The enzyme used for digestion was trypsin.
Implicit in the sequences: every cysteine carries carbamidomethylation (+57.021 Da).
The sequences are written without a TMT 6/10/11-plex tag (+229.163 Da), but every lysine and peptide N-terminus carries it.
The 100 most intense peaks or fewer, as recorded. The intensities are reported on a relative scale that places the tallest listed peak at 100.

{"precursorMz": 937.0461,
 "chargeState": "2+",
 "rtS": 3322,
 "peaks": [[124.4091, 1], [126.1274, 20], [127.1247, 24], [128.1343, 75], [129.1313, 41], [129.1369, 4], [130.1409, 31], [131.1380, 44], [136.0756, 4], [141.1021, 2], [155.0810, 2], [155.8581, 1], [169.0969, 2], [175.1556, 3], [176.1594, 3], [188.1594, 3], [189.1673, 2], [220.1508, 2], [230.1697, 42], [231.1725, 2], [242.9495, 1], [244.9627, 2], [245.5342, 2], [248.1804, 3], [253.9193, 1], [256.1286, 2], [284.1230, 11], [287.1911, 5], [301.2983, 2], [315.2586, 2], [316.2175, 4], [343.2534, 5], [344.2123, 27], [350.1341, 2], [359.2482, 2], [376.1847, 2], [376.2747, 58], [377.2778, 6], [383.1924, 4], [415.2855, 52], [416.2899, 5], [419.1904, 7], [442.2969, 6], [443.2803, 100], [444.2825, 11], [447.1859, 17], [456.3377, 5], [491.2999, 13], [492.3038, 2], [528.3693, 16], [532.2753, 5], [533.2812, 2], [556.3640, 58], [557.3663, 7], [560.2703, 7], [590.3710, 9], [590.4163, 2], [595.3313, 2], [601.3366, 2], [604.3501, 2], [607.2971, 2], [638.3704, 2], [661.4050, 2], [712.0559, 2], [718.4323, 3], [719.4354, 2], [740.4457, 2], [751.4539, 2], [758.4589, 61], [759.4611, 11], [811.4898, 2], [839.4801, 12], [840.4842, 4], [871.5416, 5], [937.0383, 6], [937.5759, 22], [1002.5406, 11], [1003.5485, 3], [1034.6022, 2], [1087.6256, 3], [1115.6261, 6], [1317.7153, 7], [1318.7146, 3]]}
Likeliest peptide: GGVIPGEYIPAVDK
Confidence: high, 99%
Not ruled out: none in contention
Formula: C81[13C]8H143N17[15N]2O24
Calculated mass: 1872.0762 Da
Mass error: +0.7 ppm
Explained intensity: 89%
Cleavages seen: 11 of 13
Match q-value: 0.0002
Observed mass: 1872.078 Da
Fragment assignments: 126.1274 reporter ion, 127.1247 reporter ion, 128.1343 reporter ion, 129.1313 reporter ion, 129.1369 reporter ion, 130.1409 reporter ion, 131.1380 reporter ion, 136.0756 immonium Y, 141.1021 int PA-CO, 155.0810 int PG, 169.0969 int PA, 230.1697 cleaved tag, 231.1725 cleaved tag M+1, 284.1230 int PGE, 287.1911 b1+, 316.2175 a2+, 344.2123 b2+, 350.1341 int GEY, 359.2482 y1-NH3+, 376.2747 y1+, 377.2778 y1+ M+1, 383.1924 int PAVD, 415.2855 a3+, 416.2899 a3+ M+1, 443.2803 b3+, 444.2825 b3+ M+1, 447.1859 int PGEY, 491.2999 y2+, 492.3038 y2+ M+1, 528.3693 a4+, 556.3640 b4+, 557.3663 b4+ M+1, 560.2703 int PGEYI, 590.3710 y3+, 661.4050 y4+, 740.4457 y5-H2O+, 758.4589 y5+, 759.4611 y5+ M+1, 811.4898 a7+, 839.4801 b7+, 840.4842 b7+ M+1, 871.5416 y6+, 937.0383 prec++, 1002.5406 b8+, 1003.5485 b8+ M+1, 1034.6022 y7+, 1087.6256 a9+, 1115.6261 b9+, 1317.7153 y10+, 1318.7146 y10+ M+1